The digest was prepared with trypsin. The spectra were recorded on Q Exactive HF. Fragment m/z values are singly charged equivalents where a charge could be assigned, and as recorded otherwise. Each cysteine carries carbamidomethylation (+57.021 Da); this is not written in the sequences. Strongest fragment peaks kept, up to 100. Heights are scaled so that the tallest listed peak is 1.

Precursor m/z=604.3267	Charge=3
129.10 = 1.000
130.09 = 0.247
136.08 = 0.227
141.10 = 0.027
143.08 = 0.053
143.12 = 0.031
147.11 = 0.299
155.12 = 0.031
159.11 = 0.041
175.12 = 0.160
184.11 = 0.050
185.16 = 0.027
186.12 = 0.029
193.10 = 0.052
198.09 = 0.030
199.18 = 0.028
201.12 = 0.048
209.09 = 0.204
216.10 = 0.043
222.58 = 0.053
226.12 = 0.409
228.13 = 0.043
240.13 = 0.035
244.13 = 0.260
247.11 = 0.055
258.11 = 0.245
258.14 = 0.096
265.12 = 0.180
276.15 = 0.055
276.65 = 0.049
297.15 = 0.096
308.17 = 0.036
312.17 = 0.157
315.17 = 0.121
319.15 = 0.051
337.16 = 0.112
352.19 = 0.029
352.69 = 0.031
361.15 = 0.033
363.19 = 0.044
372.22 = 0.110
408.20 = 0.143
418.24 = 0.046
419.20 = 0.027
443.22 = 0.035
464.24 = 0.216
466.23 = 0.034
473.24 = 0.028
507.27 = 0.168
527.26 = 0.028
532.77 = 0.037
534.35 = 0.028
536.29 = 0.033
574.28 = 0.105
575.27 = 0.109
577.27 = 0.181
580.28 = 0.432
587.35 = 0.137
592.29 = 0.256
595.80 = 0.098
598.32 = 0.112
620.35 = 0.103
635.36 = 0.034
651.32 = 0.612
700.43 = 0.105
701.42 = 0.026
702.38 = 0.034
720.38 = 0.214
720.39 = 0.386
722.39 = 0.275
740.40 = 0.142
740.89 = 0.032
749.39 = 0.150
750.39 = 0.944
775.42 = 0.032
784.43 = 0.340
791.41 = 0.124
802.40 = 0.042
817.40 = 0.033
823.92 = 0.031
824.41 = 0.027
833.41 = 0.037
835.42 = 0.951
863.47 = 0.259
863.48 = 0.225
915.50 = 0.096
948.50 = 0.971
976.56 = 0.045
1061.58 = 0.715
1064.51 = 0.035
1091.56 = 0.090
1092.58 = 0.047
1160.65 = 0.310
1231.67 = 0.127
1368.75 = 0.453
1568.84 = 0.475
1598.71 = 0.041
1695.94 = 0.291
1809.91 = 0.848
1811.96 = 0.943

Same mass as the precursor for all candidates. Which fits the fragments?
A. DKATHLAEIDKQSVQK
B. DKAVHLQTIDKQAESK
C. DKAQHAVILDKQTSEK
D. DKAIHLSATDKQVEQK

Which one? C, DKAQHAVILDKQTSEK. How many b and y ions does each candidate match? 5 for A, 7 for B, 21 for C and 5 for D.

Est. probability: 99%
Marked peaks: y1+ = 147.11, y2+ = 276.15, y3+ = 363.19, y4+ = 464.24, y5+ = 592.29, y6+ = 720.39, y7+ = 835.42, y8+ = 948.50, y9+ = 1061.58, y10+ = 1160.65, y12+ = 1368.75, y14++ = 784.43, y15+ = 1695.94, b2+ = 244.13, b3+ = 315.17, b4+ = 443.22, b5+ = 580.28, b6+ = 651.32, b7+ = 750.39, b8+ = 863.47, b9+ = 976.56, y1-H2O+ = 129.10, y1-NH3+ = 130.09, y2-H2O+ = 258.14, y5-H2O+ = 574.28, y5-NH3+ = 575.27, y6-H2O+ = 702.38, y6-NH3++ = 352.19, y7-H2O+ = 817.40, y8-NH3++ = 466.23, y13-NH3++ = 740.40, y14-H2O++ = 775.42, b2-H2O+ = 226.12, b3-H2O+ = 297.15, b15-H2O++ = 823.92, b15-NH3++ = 824.41, a7+ = 722.39, p-H2O+++ = 598.32, int(HAV) = 308.17, int(AQH) = 337.16, int(AQHA) = 408.20